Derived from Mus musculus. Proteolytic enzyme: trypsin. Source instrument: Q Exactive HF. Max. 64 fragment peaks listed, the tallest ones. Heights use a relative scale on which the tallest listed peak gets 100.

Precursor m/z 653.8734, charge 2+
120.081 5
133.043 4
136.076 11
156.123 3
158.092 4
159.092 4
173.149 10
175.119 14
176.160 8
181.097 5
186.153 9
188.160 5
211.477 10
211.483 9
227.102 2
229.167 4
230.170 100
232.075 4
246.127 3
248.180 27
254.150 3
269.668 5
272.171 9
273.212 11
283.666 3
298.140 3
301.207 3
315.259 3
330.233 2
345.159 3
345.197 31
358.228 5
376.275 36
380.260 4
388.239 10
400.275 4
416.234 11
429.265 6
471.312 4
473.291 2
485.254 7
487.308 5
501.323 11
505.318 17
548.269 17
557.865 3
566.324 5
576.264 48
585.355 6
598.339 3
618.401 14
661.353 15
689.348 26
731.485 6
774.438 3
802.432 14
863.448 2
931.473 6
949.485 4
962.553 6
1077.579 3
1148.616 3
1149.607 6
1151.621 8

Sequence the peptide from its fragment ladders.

The precursor ion (m/z 653.8734, charge 2+) has a neutral mass of 1305.732 Da.

y ladder from the C-terminus, baseline water + proton = 19.018:
y1 376.275: +357.257 = K(+229.16)
y2 505.318: +129.043 = E
y3 618.401: +113.083 = L/I
y4 731.485: +113.084 = L/I
y6 962.553: +231.068 = possibly A + C(+57.02) (order not shown)
MH+ exceeds the last y ion by 344.19, corresponding to D with the terminal +229.16

b-ion ladder, read starting at the N-terminus, from a single proton (1.007):
b1 345.197: +344.190 = D with the terminal +229.16
b2 416.234: +71.037 = A
b3 576.264: +160.030 = C(+57.02)
b4 689.348: +113.084 = L/I
b5 802.432: +113.084 = L/I
b6 931.473: +129.041 = E
From the final b ion to the whole peptide (MH+ minus water): 357.26 = K(+229.16)

Calculated mass 1305.737 Da; matched peptide (tmt)-DAC(cam)IIEK(tmt). Telling L from I takes more than these masses.

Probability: 99%
Assignments: 376.275 is y1; 505.318 is y2; 618.401 is y3; 731.485 is y4; 962.553 is y6; 345.197 is b1; 416.234 is b2; 576.264 is b3; 689.348 is b4; 802.432 is b5; 931.473 is b6; 487.308 is y2-H2O; 388.239 is a2; 548.269 is a3; 661.353 is a4; 774.438 is a5; 345.159 is int(AC(cam)I); 133.043 is imm. C(cam); 230.170 is whole tag